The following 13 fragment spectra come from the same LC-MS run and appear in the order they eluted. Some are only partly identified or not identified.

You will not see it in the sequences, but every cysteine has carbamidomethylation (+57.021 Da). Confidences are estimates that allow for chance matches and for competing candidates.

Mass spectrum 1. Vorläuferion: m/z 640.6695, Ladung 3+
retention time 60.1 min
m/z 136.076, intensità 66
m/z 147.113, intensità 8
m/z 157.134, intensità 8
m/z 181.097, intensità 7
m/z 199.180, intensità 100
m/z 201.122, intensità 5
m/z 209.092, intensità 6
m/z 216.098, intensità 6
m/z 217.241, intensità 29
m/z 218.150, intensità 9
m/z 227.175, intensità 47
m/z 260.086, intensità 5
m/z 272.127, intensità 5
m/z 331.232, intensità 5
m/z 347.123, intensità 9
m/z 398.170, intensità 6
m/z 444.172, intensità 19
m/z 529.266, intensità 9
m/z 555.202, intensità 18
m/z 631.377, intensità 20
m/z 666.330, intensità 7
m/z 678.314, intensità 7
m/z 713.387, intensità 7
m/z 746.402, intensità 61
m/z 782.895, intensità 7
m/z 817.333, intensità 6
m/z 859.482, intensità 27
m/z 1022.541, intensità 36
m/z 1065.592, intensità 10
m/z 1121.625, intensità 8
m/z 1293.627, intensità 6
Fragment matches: {"y1 +K": 147.113, "y2 +A": 218.150, "y3 +I": 331.232, "y6 +GKD": 631.377, "y7 +N(+0.98)": 746.402, "y8 +I": 859.482, "y9 +Y": 1022.541, "y10 +V": 1121.625, "y15²⁺": 782.895, "b2 +LI": 227.175, "y2-NH3": 201.122, "a2": 199.180, "internal SGD": 260.086, "internal PSSGD": 444.172, "immonium Y": 136.076}
Ranked matches: {"LIEPSSGDVYIN(+0.98)GKDIAK": "confident"}
Observed mass: 1918.987 Da

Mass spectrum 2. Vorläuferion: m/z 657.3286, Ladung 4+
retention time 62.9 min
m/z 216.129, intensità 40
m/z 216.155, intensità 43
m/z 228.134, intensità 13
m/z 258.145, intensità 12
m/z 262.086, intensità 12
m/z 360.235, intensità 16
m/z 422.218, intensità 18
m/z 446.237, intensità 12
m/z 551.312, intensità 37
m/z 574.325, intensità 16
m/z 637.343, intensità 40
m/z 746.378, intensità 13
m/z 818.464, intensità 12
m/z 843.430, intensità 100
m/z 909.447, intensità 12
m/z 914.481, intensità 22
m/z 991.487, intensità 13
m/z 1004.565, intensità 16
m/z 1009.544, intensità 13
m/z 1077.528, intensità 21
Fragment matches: {"y3 +GRK": 360.235, "y5 +VN(+0.98)": 574.325, "y7 +GD": 746.378, "y8 +P": 843.430, "y8²⁺": 422.218, "y10 +YA": 1077.528, "internal ISG": 258.145}
Ranked matches: {"IKVDDYQETSISGIYAPGDVN(+0.98)GRK": "probable"}
Observed mass: 2625.285 Da

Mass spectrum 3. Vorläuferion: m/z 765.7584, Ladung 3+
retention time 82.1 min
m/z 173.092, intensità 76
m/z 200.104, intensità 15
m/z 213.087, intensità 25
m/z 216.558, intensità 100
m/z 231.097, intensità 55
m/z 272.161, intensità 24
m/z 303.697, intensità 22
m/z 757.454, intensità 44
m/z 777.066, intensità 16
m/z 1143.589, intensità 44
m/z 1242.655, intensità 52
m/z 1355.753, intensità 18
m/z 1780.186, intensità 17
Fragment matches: {"y7": 757.454, "y11": 1143.589, "y12 +V": 1242.655, "y13 +I": 1355.753, "b2 +TA": 173.092, "b3 +V": 272.161, "internal AQ": 200.104}
Ranked matches: {"TAVVEGLAQAIVN(+0.98)GDVPASIKNK": "probable"}
Observed mass: 2294.253 Da

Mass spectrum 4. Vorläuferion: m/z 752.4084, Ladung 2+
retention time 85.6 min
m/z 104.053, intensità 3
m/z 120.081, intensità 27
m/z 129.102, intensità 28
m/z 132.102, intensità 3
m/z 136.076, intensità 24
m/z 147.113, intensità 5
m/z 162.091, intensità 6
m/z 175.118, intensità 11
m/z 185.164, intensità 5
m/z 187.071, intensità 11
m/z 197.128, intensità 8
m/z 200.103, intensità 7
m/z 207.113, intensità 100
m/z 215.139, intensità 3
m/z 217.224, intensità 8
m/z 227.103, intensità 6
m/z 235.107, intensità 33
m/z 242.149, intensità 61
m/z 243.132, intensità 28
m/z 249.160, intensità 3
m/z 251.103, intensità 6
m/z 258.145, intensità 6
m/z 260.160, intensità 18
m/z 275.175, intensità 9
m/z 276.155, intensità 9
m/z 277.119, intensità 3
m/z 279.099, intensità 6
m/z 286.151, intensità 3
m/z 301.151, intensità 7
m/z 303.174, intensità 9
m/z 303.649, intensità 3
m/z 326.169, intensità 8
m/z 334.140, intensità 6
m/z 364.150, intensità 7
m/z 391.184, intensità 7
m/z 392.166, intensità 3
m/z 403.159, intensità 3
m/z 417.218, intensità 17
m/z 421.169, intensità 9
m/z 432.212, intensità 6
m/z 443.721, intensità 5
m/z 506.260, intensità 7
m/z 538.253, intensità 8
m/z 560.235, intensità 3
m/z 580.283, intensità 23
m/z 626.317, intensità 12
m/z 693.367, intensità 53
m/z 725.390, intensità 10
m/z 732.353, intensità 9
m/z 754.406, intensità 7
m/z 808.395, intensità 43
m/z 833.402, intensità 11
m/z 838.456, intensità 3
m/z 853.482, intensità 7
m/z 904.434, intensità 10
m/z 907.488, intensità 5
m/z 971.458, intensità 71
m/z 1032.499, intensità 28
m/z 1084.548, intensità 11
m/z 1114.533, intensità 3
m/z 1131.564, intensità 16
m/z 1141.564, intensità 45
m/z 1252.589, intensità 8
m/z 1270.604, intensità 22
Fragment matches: {"y1 +L": 132.102, "y2 +Q": 260.160, "b2 +DY": 279.099, "b6": 732.353, "b7 +T": 833.402, "b8 +A": 904.434, "b9 +Q": 1032.499, "b10 +V": 1131.564, "y2-H2O": 242.149, "y2-NH3": 243.132, "b8-H2O²⁺": 443.721, "b10-NH3": 1114.533, "a2": 251.103, "immonium Y": 136.076}
Ranked matches: {"DYKPEVTAQVIQL": "confident"}
Observed mass: 1502.802 Da

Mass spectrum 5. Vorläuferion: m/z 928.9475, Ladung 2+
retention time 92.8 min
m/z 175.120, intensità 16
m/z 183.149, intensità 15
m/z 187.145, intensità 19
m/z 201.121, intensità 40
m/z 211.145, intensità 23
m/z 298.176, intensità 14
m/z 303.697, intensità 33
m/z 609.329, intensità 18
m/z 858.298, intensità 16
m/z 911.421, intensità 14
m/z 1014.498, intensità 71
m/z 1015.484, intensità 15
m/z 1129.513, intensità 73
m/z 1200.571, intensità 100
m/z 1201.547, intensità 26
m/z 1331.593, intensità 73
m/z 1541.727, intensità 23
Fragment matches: {"y1 +R": 175.120, "y5": 609.329, "y9": 1014.498, "y10 +N(+0.98)": 1129.513, "y11 +A": 1200.571, "y12 +M": 1331.593, "y14 +PL": 1541.727, "a2": 201.121}
Ranked matches: {"DISPLMAN(+0.98)GNAYSYAIR": "probable"}
Observed mass: 1855.880 Da

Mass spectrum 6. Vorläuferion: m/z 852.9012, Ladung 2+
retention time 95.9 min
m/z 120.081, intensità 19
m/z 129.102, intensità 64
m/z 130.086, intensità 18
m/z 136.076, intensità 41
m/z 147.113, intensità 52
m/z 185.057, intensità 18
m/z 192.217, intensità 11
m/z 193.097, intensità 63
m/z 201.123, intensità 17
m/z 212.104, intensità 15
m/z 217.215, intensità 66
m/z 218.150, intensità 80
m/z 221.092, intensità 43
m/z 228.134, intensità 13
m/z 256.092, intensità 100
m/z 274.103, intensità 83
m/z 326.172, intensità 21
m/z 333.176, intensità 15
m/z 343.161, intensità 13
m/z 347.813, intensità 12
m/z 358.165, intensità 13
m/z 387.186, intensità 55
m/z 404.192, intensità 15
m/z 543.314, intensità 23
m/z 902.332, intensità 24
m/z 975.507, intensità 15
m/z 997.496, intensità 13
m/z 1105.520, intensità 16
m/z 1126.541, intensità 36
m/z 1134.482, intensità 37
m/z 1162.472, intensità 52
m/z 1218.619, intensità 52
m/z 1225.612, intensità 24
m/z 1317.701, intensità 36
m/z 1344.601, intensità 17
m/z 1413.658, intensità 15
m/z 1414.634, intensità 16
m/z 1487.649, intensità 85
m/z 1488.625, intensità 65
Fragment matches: {"y1 +K": 147.113, "y2 +A": 218.150, "y3 +D": 333.176, "y5 +PL": 543.314, "y9": 975.507, "y10 +E(+21.98)": 1126.541, "y11 +V": 1225.612, "y13 +GM": 1413.658, "b2 +GY": 221.092, "b9": 902.332, "b14": 1487.649, "y1-H2O": 129.102, "y1-NH3": 130.086, "y2-NH3": 201.123, "a2": 193.097, "internal PLD": 326.172, "immonium F": 120.081, "immonium Y": 136.076}
Ranked matches: {"GYAGMVEGDIFPLDAK and a sodium ion in place of a proton (+21.982 Da), position not fixed by the fragments": "probable"}
Observed mass: 1703.788 Da

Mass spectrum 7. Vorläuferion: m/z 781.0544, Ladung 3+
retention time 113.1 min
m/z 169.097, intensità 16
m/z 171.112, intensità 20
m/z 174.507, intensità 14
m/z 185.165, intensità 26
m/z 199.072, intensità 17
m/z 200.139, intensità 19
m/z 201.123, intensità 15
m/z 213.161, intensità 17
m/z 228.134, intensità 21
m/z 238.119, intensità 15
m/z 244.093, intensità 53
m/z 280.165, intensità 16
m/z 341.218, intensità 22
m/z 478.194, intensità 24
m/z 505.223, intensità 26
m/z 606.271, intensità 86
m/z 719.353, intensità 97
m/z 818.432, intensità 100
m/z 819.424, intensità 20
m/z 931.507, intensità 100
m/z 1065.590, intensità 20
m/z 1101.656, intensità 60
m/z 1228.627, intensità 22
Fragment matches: {"y4": 505.223, "y5 +T": 606.271, "y6 +L": 719.353, "y7 +V": 818.432, "y8 +I": 931.507, "b3 +N(+0.98)GA": 244.093, "b5 +YA": 478.194, "internal VI-CO": 185.165, "internal LS": 201.123, "internal VI": 213.161}
Ranked matches: {"N(+0.98)GAYASYLSGAGPTVIVLTDQDK": "probable"}
Observed mass: 2340.141 Da

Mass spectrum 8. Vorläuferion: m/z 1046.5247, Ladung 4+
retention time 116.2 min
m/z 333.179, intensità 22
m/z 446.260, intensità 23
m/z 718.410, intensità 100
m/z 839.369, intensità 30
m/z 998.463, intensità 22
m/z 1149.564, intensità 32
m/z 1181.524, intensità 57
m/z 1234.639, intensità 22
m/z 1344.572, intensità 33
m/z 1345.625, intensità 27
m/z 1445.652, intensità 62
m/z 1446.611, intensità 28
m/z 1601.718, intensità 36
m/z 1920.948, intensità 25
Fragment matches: {"y3 +EGK": 333.179, "y4 +L": 446.260, "y7 +DDY": 839.369, "y10 +NDI": 1181.524, "y11 +Y": 1344.572, "y12 +T": 1445.652, "y14 +GV": 1601.718, "b6": 718.410, "b21²⁺": 1149.564, "b23²⁺ +VA": 1234.639, "y18-H2O²⁺": 998.463}
Ranked matches: {"ALYEKIPTADLEENKPGIADEVALGVTYNDIDDYLEGK with an M+1 precursor": "probable"}
Observed mass: 4182.070 Da (M+1 peak)

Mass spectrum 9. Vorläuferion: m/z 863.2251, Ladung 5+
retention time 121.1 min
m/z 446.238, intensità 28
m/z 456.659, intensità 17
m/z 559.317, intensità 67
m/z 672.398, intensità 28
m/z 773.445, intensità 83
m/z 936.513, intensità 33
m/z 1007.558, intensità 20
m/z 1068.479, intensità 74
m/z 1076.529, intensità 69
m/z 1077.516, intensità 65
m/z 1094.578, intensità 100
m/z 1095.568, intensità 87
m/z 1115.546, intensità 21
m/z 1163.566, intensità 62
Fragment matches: {"y4": 446.238, "y5 +L": 559.317, "y6 +L": 672.398, "y7 +T": 773.445, "y8 +Y": 936.513, "y10 +GT": 1094.578}
Ranked matches: {"ADAIVHYAAESHNDNSLKDPSPFIYTNFVGTYTLLEAAR with an M+1 precursor": "possible", "ADAIVHYAAESHNDNSLKDPSPFIYTN(+0.98)FVGTYTLLEAAR": "unlikely", "ADAIVHYAAESHN(+0.98)DNSLKDPSPFIYTNFVGTYTLLEAAR": "unlikely", "ADAIVHYAAESHNDN(+0.98)SLKDPSPFIYTNFVGTYTLLEAAR": "unlikely"}
Observed mass: 4311.089 Da (M+1 peak)

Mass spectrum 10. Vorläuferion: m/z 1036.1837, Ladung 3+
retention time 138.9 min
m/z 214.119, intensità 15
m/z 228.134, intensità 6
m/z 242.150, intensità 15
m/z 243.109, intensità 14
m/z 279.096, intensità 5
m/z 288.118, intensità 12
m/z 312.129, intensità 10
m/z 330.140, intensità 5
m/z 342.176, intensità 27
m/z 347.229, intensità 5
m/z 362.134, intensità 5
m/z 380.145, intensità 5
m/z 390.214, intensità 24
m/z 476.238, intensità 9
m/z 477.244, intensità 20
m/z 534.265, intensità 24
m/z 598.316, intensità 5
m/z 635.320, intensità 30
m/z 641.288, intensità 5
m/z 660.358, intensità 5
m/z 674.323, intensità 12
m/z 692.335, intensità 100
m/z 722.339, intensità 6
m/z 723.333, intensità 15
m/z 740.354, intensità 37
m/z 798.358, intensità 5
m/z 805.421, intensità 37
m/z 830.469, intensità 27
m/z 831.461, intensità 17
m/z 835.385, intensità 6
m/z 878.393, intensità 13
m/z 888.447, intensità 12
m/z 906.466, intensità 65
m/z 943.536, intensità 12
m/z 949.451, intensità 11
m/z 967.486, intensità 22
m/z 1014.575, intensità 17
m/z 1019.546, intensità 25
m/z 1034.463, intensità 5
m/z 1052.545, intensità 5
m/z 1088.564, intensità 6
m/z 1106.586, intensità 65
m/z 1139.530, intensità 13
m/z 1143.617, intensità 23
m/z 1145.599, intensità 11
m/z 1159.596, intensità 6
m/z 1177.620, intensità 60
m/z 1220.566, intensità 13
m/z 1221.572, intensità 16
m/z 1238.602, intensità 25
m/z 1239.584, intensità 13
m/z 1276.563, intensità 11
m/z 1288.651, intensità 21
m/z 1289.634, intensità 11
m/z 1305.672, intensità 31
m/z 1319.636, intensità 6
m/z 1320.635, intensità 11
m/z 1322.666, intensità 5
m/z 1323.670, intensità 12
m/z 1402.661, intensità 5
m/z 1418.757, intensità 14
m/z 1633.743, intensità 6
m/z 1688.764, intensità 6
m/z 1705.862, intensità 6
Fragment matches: {"y3 +WGK": 390.214, "y4 +S": 477.244, "y5 +G": 534.265, "y6 +T": 635.320, "y7 +G": 692.335, "y8 +L": 805.421, "y9 +T": 906.466, "y10 +L": 1019.546, "y11 +S": 1106.586, "y12 +A": 1177.620, "y13 +Q": 1305.672, "y14 +L": 1418.757, "y17 +TDA": 1705.862, "b2 +VN": 214.119, "b3 +Q": 342.176, "b6 +PDS": 641.288, "b7 +V": 740.354, "b10 +GGI": 967.486, "b12 +GD": 1139.530, "b13 +V": 1238.602, "b17": 1688.764, "y7-H2O": 674.323, "y9-H2O": 888.447, "y11-H2O": 1088.564, "y12-H2O": 1159.596, "y13-NH3": 1288.651, "b7-H2O": 722.339, "b7-NH3": 723.333, "b13-H2O": 1220.566, "b13-NH3": 1221.572, "internal GGI": 228.134, "internal LQ": 242.150, "internal NQ": 243.109, "internal TDA": 288.118, "internal YTD-H2O": 362.134, "internal YTD": 380.145}
Ranked matches: {"VNQPDSVGGIGDVYTDALQASLTLGTGSWGK": "confident"}
Observed mass: 3105.529 Da

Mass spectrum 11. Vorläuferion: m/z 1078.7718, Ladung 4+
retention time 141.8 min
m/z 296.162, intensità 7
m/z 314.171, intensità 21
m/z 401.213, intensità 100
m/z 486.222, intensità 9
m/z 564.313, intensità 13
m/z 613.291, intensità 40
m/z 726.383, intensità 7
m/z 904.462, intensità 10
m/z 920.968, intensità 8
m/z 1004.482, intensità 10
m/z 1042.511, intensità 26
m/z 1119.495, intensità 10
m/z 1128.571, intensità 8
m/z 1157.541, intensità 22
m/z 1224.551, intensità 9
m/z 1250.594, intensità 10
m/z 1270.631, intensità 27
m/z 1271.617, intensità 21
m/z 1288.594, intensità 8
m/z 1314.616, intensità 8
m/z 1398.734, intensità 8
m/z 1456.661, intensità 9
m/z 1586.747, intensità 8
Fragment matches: {"y4": 564.313, "y8": 1042.511, "y9 +D": 1157.541, "y10 +I": 1270.631, "y11 +K": 1398.734, "y15²⁺": 920.968, "y21²⁺": 1250.594, "y22²⁺ +K": 1314.616, "y29³⁺": 1128.571, "b3 +EAI": 314.171, "b3-H2O": 296.162}
Ranked matches: {"EAIGNNSNELVSLDLDKAESENEAIQ(+0.98)EKIDSLYDIFER": "unlikely", "EAIGNNSNELVSLDLDKAESEN(+0.98)EAIQEKIDSLYDIFER": "unlikely", "EAIGN(+0.98)NSNELVSLDLDKAESENEAIQEKIDSLYDIFER": "unlikely", "EAIGNNSNELVSLDLDKAESENEAIQEKIDSLYDIFER with an M+1 precursor": "unlikely"}
Observed mass: 4311.058 Da

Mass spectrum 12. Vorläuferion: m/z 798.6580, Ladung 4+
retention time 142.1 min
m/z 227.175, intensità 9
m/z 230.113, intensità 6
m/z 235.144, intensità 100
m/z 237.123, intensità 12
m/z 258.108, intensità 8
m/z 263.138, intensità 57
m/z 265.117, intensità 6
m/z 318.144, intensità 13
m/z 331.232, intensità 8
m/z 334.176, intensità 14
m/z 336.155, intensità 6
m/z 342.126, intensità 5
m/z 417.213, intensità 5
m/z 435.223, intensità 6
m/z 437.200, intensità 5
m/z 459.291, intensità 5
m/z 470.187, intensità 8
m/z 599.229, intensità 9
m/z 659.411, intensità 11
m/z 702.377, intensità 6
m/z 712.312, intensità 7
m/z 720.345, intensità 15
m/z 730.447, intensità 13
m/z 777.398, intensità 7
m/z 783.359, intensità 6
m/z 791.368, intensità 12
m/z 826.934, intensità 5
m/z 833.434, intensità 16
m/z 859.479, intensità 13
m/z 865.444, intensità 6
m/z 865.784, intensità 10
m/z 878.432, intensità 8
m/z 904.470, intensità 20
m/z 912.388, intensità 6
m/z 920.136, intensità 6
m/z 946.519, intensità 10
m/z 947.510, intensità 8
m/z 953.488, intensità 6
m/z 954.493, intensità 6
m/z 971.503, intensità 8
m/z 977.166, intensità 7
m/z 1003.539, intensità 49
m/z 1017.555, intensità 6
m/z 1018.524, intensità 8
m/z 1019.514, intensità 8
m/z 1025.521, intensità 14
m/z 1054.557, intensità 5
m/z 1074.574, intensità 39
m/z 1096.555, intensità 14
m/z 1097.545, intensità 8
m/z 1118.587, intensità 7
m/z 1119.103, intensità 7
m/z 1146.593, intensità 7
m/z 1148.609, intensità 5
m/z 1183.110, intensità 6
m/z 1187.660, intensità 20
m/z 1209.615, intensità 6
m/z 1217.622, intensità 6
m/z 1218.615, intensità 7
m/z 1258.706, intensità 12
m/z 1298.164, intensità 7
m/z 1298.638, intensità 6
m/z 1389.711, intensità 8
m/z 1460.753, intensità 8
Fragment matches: nothing assigned
Ranked matches: no peptide assigned
Observed mass: 3190.603 Da

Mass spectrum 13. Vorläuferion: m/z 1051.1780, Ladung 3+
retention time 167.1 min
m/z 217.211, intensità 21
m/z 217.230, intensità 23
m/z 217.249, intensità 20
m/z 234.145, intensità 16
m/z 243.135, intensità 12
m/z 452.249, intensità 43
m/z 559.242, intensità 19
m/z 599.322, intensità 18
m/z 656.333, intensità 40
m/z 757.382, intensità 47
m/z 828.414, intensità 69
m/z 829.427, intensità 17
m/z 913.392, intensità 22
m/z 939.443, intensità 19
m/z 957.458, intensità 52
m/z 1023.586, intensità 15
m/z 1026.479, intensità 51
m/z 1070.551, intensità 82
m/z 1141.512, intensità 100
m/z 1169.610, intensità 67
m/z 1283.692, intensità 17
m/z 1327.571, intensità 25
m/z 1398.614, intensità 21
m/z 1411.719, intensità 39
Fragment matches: {"y2 +SK": 234.145, "y4 +FA": 452.249, "y5 +F": 599.322, "y6 +G": 656.333, "y7 +T": 757.382, "y8 +A": 828.414, "y9 +E": 957.458, "y10 +L": 1070.551, "y11 +V": 1169.610, "y13 +EI": 1411.719, "b5": 559.242, "b8 +PEQ": 913.392, "b9 +I": 1026.479, "b10 +D": 1141.512, "b11 +W": 1327.571, "b12 +A": 1398.614, "y9-H2O": 939.443}
Ranked matches: {"SAERDPEQIDWAADGVEIVLEATGFFASK": "confident"}
Observed mass: 3150.512 Da

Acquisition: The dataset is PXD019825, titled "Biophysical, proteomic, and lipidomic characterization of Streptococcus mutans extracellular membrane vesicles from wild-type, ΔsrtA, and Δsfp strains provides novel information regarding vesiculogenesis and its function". Species sampled: Streptococcus mutans serotype C. Experimental condition: material: cytoplasmic membrane; medium: Terleckyj defined medium; genotype: sfp deletion. Proteolytic enzyme: trypsin. Mass spectrometer: Q Exactive HF.